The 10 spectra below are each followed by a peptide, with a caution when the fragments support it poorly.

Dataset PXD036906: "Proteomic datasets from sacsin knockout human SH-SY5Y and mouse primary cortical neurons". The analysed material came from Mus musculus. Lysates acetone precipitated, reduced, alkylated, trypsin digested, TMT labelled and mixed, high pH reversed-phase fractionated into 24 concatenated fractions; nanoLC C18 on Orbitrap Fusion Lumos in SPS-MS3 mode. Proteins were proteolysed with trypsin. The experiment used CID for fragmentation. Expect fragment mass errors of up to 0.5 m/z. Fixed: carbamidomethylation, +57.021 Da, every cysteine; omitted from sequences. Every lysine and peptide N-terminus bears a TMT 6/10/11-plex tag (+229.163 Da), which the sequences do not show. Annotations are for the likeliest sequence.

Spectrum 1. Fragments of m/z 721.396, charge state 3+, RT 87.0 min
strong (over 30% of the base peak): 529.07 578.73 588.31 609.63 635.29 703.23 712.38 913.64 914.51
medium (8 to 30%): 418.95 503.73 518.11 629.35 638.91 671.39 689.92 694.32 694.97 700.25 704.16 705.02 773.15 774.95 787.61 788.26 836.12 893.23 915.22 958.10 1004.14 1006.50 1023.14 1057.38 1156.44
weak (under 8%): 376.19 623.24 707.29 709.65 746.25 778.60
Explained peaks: {"y1": 376.19, "y3": 588.31, "y4": 703.23, "y5": 893.23, "y6": 1006.50, "y6++": 503.73, "b9": 1057.38, "b9++": 529.07, "b10": 1156.44, "b10++": 578.73, "b11++": 635.29, "b14++": 836.12, "b13-H2O++": 778.60, "a5": 629.35, "b13++ or y12-H2O++": 787.61, "y4 M+1": 704.16}
ID: IAVGSDADVVIW(+3.99)DPDK
Match confidence: toss-up

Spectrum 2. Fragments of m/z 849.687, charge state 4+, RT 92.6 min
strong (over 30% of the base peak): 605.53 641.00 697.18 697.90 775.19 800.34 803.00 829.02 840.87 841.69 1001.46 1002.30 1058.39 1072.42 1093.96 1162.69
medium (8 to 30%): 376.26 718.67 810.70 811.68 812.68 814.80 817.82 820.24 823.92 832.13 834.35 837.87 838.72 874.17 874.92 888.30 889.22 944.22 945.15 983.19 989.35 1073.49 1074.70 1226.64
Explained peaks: {"y7": 874.17, "y8": 989.35, "y14++": 888.30, "y16++": 1001.46, "y17++": 1058.39, "y18++": 1093.96, "y19+++": 775.19, "y20+++": 817.82, "b8": 1072.42, "b9++": 605.53, "b10++": 641.00, "b11++": 697.18, "b13++": 810.70, "b19+++": 803.00, "b8 M+1": 1073.49}
ID: QGPFTLAQHALPEDRWTIDDIEQSLER isolated at M+1
Match confidence: very likely

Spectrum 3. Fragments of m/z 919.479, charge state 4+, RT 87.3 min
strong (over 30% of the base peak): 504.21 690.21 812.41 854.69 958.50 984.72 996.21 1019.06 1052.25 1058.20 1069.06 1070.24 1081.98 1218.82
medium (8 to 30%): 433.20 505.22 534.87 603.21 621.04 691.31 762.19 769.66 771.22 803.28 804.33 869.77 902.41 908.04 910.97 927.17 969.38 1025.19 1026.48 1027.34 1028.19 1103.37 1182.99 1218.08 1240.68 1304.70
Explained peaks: {"y2": 433.20, "y3": 504.21, "y4": 603.21, "y5": 690.21, "y6": 803.28, "y14++": 854.69, "y16++": 969.38, "y17++": 1027.34, "y20++": 1218.08, "b5": 762.19, "b8": 1103.37, "b9": 1240.68, "b9++": 621.04, "b14++": 927.17, "b15++": 984.72, "b19++": 1182.99, "y20+++ or b12++": 812.41, "y3 M+1": 505.22, "y5 M+1": 691.31, "y6 M+1": 804.33}
ID: FSAVQVLEHPWVN(+0.98)DDGLPENEHQLSVAGK
Match confidence: likely

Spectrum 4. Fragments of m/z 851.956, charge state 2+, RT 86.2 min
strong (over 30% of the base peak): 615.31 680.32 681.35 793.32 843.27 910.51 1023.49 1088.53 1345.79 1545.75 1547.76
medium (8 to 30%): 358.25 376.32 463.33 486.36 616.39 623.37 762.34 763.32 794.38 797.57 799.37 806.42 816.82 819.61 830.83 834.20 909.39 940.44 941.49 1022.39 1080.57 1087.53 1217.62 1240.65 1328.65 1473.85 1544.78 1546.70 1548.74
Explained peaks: {"y1": 376.32, "y2": 463.33, "y3": 623.37, "y4": 680.32, "y5": 793.32, "y6": 940.44, "y7": 1087.53, "b2": 486.36, "b3": 615.31, "b4": 762.34, "b5": 909.39, "b6": 1022.39, "b1 or y1-H2O": 358.25, "precursor-NH3++": 843.27, "b3 M+1": 616.39, "y4 M+1": 681.35}
ID: QQEFFLGCSK isolated at M+1
Match confidence: near certain

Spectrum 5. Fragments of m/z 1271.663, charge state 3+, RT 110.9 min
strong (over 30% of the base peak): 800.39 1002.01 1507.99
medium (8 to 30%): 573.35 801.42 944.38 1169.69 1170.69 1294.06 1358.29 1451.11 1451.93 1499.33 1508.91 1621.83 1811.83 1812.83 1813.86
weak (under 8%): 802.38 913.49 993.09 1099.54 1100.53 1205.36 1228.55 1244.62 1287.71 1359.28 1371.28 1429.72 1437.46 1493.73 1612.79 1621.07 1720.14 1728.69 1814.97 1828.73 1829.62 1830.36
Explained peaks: {"y5": 800.39, "y6": 913.49, "y7": 1099.54, "y8": 1228.55, "y13": 1811.83, "y23++": 1621.07, "b3": 573.35, "b9": 1287.71, "b13++": 1002.01, "b20++": 1451.11, "b23++": 1612.79, "b6-NH3": 944.38, "y5 M+1": 801.42, "y7 M+1": 1100.53}
ID: EVDEQMLNVQNKN(+0.98)SSYFVEWIPNNVK
Match confidence: toss-up
Could also be: EVDEQMLNVQN(+0.98)KNSSYFVEWIPNNVK, long shot
Positional isomers that this scan does not fully resolve.

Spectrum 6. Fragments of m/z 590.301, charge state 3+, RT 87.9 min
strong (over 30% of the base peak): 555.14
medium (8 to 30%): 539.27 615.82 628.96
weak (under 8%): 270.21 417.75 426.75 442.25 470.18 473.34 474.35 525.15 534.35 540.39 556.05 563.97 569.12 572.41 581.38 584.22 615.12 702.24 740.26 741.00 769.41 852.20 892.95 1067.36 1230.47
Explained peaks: {"y5": 539.27, "y5++": 270.21, "y6": 702.24, "b6++": 470.18, "b7": 1067.36, "b7++": 534.35, "b8": 1230.47, "b8++": 615.82, "precursor-H2O+++": 584.22, "y5 M+1": 540.39}
ID: CVESFSQYPPLGR
Match confidence: very likely

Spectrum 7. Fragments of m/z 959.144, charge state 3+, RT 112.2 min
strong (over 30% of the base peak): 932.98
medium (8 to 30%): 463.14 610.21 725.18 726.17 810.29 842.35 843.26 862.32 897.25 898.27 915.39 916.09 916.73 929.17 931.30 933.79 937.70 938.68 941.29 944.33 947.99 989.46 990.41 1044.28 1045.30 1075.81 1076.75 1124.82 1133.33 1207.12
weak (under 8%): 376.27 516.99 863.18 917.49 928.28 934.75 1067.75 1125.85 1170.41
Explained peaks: {"y2": 463.14, "y3": 610.21, "y5": 810.29, "y6": 897.25, "y7": 1044.28, "y16++": 1075.81, "y17++": 1124.82, "b5": 725.18, "b6": 862.32, "b13++": 842.35, "b14++": 916.09, "b15++": 989.46, "b18++": 1133.33}
ID: EGPLVHVACCCGNFFSSLFSK isolated at M+1
Match confidence: near certain

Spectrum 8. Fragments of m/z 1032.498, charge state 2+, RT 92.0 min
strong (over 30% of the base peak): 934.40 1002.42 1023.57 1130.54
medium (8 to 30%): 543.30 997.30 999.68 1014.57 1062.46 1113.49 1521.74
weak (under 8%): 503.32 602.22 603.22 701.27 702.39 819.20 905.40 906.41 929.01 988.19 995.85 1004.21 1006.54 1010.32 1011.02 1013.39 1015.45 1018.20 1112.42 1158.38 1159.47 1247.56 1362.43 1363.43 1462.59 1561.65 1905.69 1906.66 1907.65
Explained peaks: {"y4": 503.32, "y7": 905.40, "y8": 1002.42, "y9": 1130.54, "y12": 1521.74, "b3": 543.30, "b6": 934.40, "b7": 1062.46, "b8": 1159.47, "b11": 1561.65, "y9-H2O": 1112.42, "y9-NH3": 1113.49, "precursor-H2O++": 1023.57}
ID: TDD(-18.01)YLDQPCLETINR
Match confidence: long shot
Could also be: TD(-18.01)DYLDQPCLETINR, long shot; T(-18.01)DDYLDQPCLETINR, long shot
Positional isomers that this scan does not fully resolve.

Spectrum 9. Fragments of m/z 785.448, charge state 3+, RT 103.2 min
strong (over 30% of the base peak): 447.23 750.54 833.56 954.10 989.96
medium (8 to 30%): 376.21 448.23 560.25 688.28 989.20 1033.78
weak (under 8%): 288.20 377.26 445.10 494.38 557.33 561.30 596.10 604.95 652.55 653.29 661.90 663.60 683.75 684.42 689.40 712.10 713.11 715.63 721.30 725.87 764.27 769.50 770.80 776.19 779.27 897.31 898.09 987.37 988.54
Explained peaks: {"y1": 376.21, "y2": 447.23, "y3": 560.25, "y4": 688.28, "b3": 557.33, "b5": 833.56, "b8++": 604.95, "b10++": 725.87, "b15++": 989.20, "y5-H2O": 769.50, "y1 M+1": 377.26, "y2 M+1": 448.23, "y4 M+1": 689.40}
ID: TLLYLCQSLEDVQLAK isolated at M+2
Match confidence: very likely

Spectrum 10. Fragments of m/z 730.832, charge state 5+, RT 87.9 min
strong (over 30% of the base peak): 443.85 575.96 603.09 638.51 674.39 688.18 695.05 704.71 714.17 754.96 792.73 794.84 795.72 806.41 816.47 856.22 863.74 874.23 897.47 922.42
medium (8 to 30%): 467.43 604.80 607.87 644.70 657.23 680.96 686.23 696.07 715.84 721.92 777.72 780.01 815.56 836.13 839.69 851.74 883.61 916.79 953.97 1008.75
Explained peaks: {"y4++": 467.43, "y7++": 603.09, "y8++": 638.51, "y9++": 695.05, "y19+++": 780.01, "y23+++": 922.42, "b2": 674.39, "b4++": 443.85, "b9++": 714.17, "b12++": 806.41, "b13++": 856.22, "b16+++": 688.18, "b18+++": 754.96, "b19+++": 792.73, "b20+++": 816.47, "b7++ or y13-H2O+++": 607.87, "b22+++ or y12++": 863.74}
ID: SKD(-18.01)DQVTVIGAGVTLHEALAAAESLKK
Match confidence: long shot
Could also be: SKDD(-18.01)QVTVIGAGVTLHEALAAAESLKK, long shot; S(-18.01)KDDQVTVIGAGVTLHEALAAAESLKK, long shot; SKDDQVT(-18.01)VIGAGVTLHEALAAAESLKK, long shot
Positional isomers that this scan does not fully resolve.